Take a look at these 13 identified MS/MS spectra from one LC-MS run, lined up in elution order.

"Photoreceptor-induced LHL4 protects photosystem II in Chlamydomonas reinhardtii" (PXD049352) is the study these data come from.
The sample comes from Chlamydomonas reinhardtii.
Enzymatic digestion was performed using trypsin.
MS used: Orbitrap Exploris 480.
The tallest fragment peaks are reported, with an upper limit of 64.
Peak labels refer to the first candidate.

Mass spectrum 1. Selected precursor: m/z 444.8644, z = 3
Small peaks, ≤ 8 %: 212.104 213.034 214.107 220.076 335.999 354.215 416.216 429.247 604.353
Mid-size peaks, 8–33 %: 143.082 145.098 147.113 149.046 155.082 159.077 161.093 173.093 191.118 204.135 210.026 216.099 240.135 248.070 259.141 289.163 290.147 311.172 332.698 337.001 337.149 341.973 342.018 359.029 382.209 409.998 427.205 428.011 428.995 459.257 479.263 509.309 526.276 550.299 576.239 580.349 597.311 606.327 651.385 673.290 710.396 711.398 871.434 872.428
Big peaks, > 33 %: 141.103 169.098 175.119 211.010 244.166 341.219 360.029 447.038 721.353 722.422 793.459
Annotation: y(1)+ = 175.119, y(3)++ = 214.107, a(2)+ = 220.076, b(2)+ = 248.070, y(2)+ = 290.147, y(3)+ = 427.205, y(4)+ = 526.276, y(5)+ = 597.311, y(6)+ = 710.396
Matches:
1. SC(+57.02)NTC(+57.02)LAVHDR (prob. 0.90)
Mass error: +0.2 ppm
Neutral mass: 1331.571 Da
Stretches of unproven order: S1-C2, N3-C5

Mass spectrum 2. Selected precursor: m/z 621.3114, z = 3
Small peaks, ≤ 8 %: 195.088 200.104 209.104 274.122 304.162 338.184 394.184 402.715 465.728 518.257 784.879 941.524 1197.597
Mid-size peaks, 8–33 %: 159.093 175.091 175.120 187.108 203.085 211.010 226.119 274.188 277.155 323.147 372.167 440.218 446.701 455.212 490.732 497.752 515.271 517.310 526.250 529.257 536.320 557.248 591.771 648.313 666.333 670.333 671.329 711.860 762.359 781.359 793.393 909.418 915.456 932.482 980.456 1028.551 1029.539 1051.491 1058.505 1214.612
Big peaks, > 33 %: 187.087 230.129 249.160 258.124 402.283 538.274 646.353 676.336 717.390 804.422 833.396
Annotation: y(1)+ = 175.120, GAP internal = 226.119, AHGG internal = 323.147, b(4)+ = 440.218, b(10)++ = 465.728, y(11)++ = 515.271, b(6)+ = 648.313, y(15)++ = 676.336, y(16)++ = 711.860, b(8)+ = 762.359, b(9)+ = 833.396, y(10)-NH3+ = 915.456, y(10)+ = 932.482, y(11)+ = 1029.539, b(14)-NH3+ = 1197.597, b(14)+ = 1214.612
Matches:
1. EPGRAHGGAPAAAASEVASR (prob. 0.90)
Mass error: -3.6 ppm
Neutral mass: 1860.912 Da
Stretches of unproven order: E1-R4, S15-S19

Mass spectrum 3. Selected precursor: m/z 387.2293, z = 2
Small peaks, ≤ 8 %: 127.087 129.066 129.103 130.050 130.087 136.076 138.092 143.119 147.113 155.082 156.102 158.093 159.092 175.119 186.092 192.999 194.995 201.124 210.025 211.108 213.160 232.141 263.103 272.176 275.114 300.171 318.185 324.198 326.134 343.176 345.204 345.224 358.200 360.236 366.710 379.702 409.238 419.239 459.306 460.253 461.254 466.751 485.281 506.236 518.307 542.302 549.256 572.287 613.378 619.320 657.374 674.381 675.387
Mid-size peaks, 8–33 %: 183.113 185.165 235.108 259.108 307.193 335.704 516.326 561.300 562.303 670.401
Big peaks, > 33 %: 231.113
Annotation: y(1)-NH3+ = 158.093, y(1)+ = 175.119, a(2)+ = 185.165, b(2)+ = 213.160, y(2)+ = 232.141, y(3)+ = 345.224, y(4)+ = 460.253, y(5)+ = 561.300, y(6)+ = 674.381
Matches:
1. VLTDLGR (prob. 0.90)
Mass error: -0.3 ppm
Neutral mass: 772.444 Da
Stretches of unproven order: none
Probably mixed in: EVDFGPGVGRK, charge 3, m/z 387.54; its peaks: y(1)+ = 147.113, y(3)+ = 360.236, y(4)+ = 459.306, y(5)+ = 516.326, y(6)+ = 613.378, y(7)+ = 670.401

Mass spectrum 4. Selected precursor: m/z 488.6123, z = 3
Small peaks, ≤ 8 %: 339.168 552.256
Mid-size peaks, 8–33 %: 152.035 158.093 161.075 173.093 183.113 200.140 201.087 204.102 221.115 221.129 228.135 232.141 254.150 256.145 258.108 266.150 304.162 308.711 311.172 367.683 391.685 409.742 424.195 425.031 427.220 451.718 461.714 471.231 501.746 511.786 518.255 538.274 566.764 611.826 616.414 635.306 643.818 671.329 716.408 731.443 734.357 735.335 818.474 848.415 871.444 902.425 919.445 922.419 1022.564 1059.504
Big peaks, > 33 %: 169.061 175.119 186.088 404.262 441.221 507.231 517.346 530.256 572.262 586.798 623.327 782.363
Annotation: y(1)-NH3+ = 158.093, y(1)+ = 175.119, AEG internal = 258.108, y(5)++ = 308.711, y(3)+ = 404.262, y(7)++ = 409.742, y(9)++ = 511.786, y(4)+ = 517.346, y(11)++ = 611.826, y(5)+ = 616.414, y(6)+ = 731.443, y(7)+ = 818.474, b(8)+ = 848.415, y(9)+ = 1022.564
Matches:
1. LKAEGFSDVITKR (prob. 0.99)
Mass error: +0.5 ppm
Neutral mass: 1462.815 Da
Stretches of unproven order: L1-K2, A3-E4, G5-F6, T11-K12

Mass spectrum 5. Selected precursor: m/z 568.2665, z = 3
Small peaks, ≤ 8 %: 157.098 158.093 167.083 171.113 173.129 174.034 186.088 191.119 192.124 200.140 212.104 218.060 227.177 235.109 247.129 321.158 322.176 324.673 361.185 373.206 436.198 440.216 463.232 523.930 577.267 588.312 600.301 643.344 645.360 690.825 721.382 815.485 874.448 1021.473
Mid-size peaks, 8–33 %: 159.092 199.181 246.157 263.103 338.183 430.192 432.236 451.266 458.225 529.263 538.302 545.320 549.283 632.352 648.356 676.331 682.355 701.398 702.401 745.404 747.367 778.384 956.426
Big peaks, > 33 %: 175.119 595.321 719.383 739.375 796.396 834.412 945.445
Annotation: y(1)-NH3+ = 158.093, VA internal = 171.113, y(1)+ = 175.119, C(+57.02)G internal = 218.060, y(2)-NH3+ = 321.158, y(2)+ = 338.183, y(7)-H2O++ = 361.185, b(4)-H2O+ = 440.216, y(3)+ = 451.266, b(4)+ = 458.225, b(5)+ = 529.263, y(4)+ = 538.302, y(5)+ = 595.321, b(6)+ = 676.331, y(6)+ = 682.355, y(7)+ = 739.375, b(7)+ = 747.367, y(8)-H2O+ = 778.384, y(8)+ = 796.396, y(9)+ = 956.426
Matches:
1. DDKVAFAC(+57.02)GGSGSLYR (prob. 0.99)
Mass error: -0.2 ppm
Neutral mass: 1701.778 Da
Stretches of unproven order: D1-V4

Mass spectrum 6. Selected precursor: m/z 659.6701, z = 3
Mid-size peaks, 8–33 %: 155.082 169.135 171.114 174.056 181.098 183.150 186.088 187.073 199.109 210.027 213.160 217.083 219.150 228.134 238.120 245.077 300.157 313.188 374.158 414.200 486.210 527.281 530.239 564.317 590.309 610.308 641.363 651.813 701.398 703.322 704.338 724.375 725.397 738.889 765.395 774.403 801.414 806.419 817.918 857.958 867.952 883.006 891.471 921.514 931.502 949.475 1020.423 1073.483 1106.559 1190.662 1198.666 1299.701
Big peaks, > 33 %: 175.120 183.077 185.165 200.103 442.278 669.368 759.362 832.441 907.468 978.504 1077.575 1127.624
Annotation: y(1)+ = 175.120, b(2)-NH3+ = 183.077, b(2)+ = 200.103, b(3)+ = 313.188, y(9)++ = 564.317, y(11)-H2O++ = 641.363, y(5)+ = 704.338, b(14)++ = 759.362, y(6)+ = 832.441, y(7)+ = 931.502, y(9)+ = 1127.624, y(10)+ = 1198.666, y(11)+ = 1299.701
Matches:
1. AQLAM(+15.99)M(+15.99)TAPVVKDEWVR (prob. 0.99)
Mass error: +1.3 ppm
Neutral mass: 1975.988 Da
Stretches of unproven order: A1-Q2, A4-M6, P9-V10, D13-E14, W15-V16

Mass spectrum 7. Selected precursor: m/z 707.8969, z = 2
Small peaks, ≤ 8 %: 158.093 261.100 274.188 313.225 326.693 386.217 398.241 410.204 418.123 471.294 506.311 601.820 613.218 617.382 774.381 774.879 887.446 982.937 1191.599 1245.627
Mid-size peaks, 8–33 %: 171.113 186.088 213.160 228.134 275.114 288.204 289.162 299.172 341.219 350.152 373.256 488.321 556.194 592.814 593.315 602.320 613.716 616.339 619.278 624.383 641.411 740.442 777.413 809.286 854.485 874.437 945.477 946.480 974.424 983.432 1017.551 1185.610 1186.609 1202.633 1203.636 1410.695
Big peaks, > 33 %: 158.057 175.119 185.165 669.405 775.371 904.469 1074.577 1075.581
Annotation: y(1)-NH3+ = 158.093, y(1)+ = 175.119, a(2)+ = 185.165, b(2)+ = 213.160, y(2)+ = 288.204, QGL internal = 299.172, a(3)+ = 313.225, b(3)+ = 341.219, b(4)+ = 398.241, y(4)-NH3+ = 471.294, y(4)+ = 488.321, y(10)-H2O++ = 592.814, y(10)-H2O++ iso1 = 593.315, y(10)++ = 601.820, y(7)-NH3+ = 887.446, y(7)+ = 904.469, y(8)+ = 1017.551, y(9)+ = 1074.577, y(9)+ iso1 = 1075.581, y(10)-NH3+ = 1185.610, y(10)+ = 1202.633, y(10)+ iso1 = 1203.636
Matches:
1. IVQGLQC(+57.02)QSILR (prob. 0.99)
Mass error: +2.1 ppm
Neutral mass: 1413.779 Da
Stretches of unproven order: I1-V2, Q6-Q8, S9-I10

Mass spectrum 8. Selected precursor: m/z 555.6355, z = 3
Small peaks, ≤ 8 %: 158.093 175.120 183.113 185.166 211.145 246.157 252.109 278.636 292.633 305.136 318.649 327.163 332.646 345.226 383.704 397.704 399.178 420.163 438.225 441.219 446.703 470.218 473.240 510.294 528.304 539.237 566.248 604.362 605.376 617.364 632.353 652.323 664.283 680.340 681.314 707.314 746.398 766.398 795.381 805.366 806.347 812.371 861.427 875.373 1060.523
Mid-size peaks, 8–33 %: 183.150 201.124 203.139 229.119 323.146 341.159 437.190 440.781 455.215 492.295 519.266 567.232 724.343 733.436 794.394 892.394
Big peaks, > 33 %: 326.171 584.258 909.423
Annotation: y(1)-NH3+ = 158.093, y(1)+ = 175.120, y(2)+ = 246.157, y(3)+ = 345.226, y(4)+ = 492.295, b(4)+ = 519.266, a(5)+ = 604.362, y(5)+ = 605.376, b(5)+ = 632.353, b(11)-NH3++ = 652.323, y(6)+ = 733.436, b(6)+ = 746.398, b(7)+ = 861.427, b(9)+ = 1060.523
Matches:
1. RTFNLNDAQIFVAR (prob. 0.90)
Mass error: +3.1 ppm
Neutral mass: 1663.885 Da
Stretches of unproven order: R1-N4

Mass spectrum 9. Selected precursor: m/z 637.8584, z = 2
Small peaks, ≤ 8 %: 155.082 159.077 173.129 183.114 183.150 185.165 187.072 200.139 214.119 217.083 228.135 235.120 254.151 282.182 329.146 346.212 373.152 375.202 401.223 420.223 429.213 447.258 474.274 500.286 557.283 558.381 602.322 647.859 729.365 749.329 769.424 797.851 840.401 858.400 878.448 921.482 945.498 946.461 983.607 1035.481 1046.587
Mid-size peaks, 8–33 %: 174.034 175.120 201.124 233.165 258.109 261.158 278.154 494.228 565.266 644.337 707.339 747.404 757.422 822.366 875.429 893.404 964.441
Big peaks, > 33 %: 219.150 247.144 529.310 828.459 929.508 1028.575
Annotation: AS internal = 159.077, VT-CO internal = 173.129, y(1)+ = 175.120, VT-H2O internal = 183.114, VT internal = 201.124, a(2)+ = 219.150, b(2)+ = 247.144, b(3)+ = 346.212, b(4)+ = 447.258, b(5)-H2O+ = 500.286, y(5)+ = 529.310, y(6)+ = 644.337, y(7)+ = 757.422, y(8)+ = 828.459, y(9)+ = 929.508, y(10)+ = 1028.575
Matches:
1. FVVTALDPVASR (prob. 0.99)
Mass error: -0.6 ppm
Neutral mass: 1273.702 Da
Stretches of unproven order: F1-V2, P8-S11
Probably mixed in: FLNVNGTEAAADAAASEMK, charge 3, m/z 637.30; its peaks: b(2)+ = 261.158, y(2)+ = 278.154, b(3)+ = 375.202, b(4)+ = 474.274, y(4)+ = 494.228, y(5)+ = 565.266, y(7)+ = 707.339, y(8)+ = 822.366, b(8)+ = 875.429, y(9)+ = 893.404, b(9)+ = 946.461, y(10)+ = 964.441, y(11)+ = 1035.481

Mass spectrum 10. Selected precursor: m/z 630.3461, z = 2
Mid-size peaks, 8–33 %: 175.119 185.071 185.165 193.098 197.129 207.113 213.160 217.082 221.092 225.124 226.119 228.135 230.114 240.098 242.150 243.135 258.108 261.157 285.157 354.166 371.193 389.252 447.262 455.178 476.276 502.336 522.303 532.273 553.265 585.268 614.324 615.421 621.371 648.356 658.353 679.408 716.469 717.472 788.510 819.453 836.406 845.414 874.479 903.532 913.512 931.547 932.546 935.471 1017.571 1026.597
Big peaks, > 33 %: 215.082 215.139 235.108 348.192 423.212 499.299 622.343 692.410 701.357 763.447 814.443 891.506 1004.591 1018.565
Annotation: y(1)+ = 175.119, a(2)+ = 215.139, b(2)-H2O+ = 225.124, b(2)+ = 243.135, y(3)+ = 389.252, b(4)-H2O+ = 455.178, y(4)+ = 502.336, y(5)+ = 615.421, y(6)+ = 716.469
Matches:
1. ELDDATLLLTR (prob. 0.90)
Mass error: +0.6 ppm
Neutral mass: 1258.678 Da
Stretches of unproven order: E1-L2, D3-A5, L9-T10

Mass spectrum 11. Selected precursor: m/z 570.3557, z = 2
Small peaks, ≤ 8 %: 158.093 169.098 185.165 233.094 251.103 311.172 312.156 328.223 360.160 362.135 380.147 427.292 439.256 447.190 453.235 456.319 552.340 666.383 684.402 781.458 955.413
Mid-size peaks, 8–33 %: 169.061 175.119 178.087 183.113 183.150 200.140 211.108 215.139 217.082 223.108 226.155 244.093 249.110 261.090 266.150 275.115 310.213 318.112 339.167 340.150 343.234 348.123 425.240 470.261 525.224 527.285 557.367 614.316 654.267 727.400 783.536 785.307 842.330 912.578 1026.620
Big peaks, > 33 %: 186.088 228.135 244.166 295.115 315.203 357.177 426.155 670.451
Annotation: a(2)+ = 200.140, b(2)-NH3+ = 211.108, y(2)-H2O+ = 226.155, b(2)+ = 228.135, y(2)+ = 244.166, LVP internal = 310.213, LLT internal = 328.223, b(3)-H2O+ = 339.167, b(3)-NH3+ = 340.150, y(3)+ = 343.234, b(3)+ = 357.177, LTLV internal = 427.292, b(4)-NH3+ = 453.235, y(4)+ = 456.319, b(4)+ = 470.261, y(5)+ = 557.367, b(6)-H2O+ = 666.383, y(6)+ = 670.451, y(7)+ = 783.536, y(8)+ = 912.578, y(9)+ = 1026.620
Matches:
1. LNELLTLVPK (prob. 0.99)
Mass error: +0.6 ppm
Neutral mass: 1138.697 Da
Stretches of unproven order: P9-K10

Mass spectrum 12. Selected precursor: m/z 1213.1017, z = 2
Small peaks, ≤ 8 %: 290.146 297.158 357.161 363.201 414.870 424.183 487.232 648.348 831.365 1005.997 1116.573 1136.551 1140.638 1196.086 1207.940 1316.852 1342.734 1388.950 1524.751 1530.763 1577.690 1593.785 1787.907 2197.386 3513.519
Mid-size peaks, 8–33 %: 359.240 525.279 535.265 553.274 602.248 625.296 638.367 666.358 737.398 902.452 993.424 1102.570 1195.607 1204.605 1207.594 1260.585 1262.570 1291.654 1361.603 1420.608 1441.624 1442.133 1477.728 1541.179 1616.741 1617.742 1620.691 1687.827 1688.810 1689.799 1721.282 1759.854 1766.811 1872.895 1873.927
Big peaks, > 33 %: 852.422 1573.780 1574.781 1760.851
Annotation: b(3)-H2O+ = 297.158, y(3)+ = 359.240, a(5)+ = 525.279, b(5)-H2O+ = 535.265, b(5)+ = 553.274, a(6)+ = 638.367, b(6)-H2O+ = 648.348, b(6)+ = 666.358, b(7)+ = 737.398, b(8)+ = 852.422, y(7)+ = 902.452, y(9)+ = 1102.570, y(13)+ = 1573.780, y(13)+ iso1 = 1574.781, y(14)+ = 1688.810, y(14)+ iso1 = 1689.799, y(15)+ = 1759.854
Matches:
1. NLSTHLADPWSTTVWQNDLAR (prob. 0.90)
Mass error: +2.7 ppm
Neutral mass: 2424.189 Da
Stretches of unproven order: N1-H5, P9-T12, T13-V14, W15-D18, L19-R21

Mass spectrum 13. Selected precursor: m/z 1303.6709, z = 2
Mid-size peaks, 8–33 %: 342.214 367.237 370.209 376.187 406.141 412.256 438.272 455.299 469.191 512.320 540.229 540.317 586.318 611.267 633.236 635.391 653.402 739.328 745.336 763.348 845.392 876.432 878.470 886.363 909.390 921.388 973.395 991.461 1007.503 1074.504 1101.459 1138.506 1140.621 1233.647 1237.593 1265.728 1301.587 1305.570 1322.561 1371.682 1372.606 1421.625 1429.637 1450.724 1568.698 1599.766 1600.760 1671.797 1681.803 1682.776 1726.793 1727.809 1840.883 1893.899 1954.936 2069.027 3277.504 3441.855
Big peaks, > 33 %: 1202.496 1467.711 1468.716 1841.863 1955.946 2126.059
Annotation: a(5)+ = 342.214, b(5)+ = 370.209, a(7)+ = 512.320, b(7)+ = 540.317, b(8)-H2O+ = 635.391, b(8)+ = 653.402, y(7)+ = 878.470, y(8)+ = 1007.503, y(12)+ = 1467.711, y(15)+ = 1726.793, y(15)+ iso1 = 1727.809, y(16)+ = 1840.883
Matches:
1. AGLGAIGLINGAMPSFEESVEQFIR (prob. 0.90)
Mass error: +2.4 ppm
Neutral mass: 2605.327 Da
Stretches of unproven order: A1-A5, I6-G7, G11-M13, P14-E17, S19-R25